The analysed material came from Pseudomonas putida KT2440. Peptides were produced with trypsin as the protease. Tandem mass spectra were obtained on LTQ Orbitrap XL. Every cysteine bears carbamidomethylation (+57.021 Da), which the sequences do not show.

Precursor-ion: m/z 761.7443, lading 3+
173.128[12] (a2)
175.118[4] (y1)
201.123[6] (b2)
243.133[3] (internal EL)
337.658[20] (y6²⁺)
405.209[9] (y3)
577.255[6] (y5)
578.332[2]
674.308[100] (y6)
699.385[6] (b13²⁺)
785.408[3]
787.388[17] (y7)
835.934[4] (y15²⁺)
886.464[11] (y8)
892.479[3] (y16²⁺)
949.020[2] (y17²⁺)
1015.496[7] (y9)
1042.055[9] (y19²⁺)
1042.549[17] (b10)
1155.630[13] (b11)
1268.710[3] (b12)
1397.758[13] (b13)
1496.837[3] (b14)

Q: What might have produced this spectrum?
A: SLGELIGRTDLLEVLPGDTER (confidence 99%)

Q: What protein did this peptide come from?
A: Glutamate synthase [NADPH] large chain (gltB, Q88CV4), residues 1157 to 1177.

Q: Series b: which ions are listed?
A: b2, b10, b11, b12, b13 and b14.